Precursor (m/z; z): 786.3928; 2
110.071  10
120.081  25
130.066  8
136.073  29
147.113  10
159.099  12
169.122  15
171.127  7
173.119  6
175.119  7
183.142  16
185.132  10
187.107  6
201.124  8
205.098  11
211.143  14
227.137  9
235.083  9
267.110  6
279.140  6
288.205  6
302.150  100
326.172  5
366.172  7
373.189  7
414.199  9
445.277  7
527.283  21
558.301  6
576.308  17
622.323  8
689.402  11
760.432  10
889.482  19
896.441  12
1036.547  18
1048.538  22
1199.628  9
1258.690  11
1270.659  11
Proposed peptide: EHPLVLAEFYAPW
Match confidence: 0.90
Chemical formula: C78H106N16O19 | Mass error: -7.0 ppm | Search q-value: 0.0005 | Measured neutral mass: 1570.771 Da | Peptide ends: one end was not made by the enzyme
Identified fragments: y(2) at 302.150, Y immonium at 136.073, F immonium at 120.081, b(8) at 889.482, b(9) at 1036.547, b(5) at 576.308, y(1) at 205.098, b(11) at 1270.659, b(6) at 689.402, H immonium at 110.071, b(7) at 760.432, b(10) at 1199.628, y(3) at 373.189, b(2) at 267.110, b(5)-H2O at 558.301

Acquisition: The peptides come from proteins digested with trypsin.